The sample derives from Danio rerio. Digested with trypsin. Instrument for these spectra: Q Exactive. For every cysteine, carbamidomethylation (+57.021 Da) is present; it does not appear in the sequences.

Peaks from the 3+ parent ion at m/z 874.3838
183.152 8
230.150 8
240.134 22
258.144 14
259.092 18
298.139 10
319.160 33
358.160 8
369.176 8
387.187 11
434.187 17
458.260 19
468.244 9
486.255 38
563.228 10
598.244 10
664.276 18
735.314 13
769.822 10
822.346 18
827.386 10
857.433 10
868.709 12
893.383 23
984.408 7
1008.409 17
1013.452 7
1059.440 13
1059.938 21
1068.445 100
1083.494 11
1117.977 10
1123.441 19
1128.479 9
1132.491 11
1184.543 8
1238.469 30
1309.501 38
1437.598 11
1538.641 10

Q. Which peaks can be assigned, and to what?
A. y3 at 319.16, y4 at 434.19, y5 at 563.23, y6 at 664.28, y7 at 735.31, y8 at 822.35, y9 at 893.38, y10 at 1008.41, y11 at 1123.44, y12 at 1238.47, y13 at 1309.50, y14 at 1437.60, y15 at 1538.64, y15++ at 769.82, y19++ at 984.41, y21++ at 1068.45, y22++ at 1117.98, b2 at 258.14, b3 at 387.19, b4 at 486.26, b10 at 1083.49, b11 at 1184.54, y21-H2O++ at 1059.44, y21-NH3++ at 1059.94, b2-H2O at 240.13, b3-H2O at 369.18, b4-H2O at 468.24, a2 at 230.15, a4 at 458.26, precursor-NH3+++ at 868.71, EE internal at 259.09, PAE internal at 298.14, EEV internal at 358.16, PAENGE internal at 598.24

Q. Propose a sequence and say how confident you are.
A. KEEVPAENGETKADDDASATEDGDK, probability 0.99

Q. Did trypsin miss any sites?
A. Cleavage did not occur after K1 and K12; the total is 2.

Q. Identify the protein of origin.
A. Non-histone chromosomal protein HMG-like (hmgn1b, A0A0R4IBX9), residues 58 to 82.